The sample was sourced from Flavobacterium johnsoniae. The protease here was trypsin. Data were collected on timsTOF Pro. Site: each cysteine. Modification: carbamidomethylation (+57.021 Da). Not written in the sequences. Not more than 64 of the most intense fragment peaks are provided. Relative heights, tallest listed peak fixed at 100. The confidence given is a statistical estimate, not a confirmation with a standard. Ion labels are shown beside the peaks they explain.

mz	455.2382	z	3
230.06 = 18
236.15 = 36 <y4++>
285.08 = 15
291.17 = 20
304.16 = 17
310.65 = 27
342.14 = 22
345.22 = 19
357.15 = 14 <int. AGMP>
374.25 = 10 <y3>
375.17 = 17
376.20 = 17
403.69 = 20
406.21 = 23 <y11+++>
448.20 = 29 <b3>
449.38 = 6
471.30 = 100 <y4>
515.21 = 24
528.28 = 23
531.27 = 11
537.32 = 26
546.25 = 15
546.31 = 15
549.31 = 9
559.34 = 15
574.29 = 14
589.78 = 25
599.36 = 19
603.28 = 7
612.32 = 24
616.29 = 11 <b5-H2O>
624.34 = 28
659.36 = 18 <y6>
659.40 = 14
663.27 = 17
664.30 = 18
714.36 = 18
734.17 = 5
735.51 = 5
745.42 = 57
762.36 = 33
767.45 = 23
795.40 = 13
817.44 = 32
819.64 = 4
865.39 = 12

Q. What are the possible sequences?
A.
* FHYVSAGMPAKR, 99%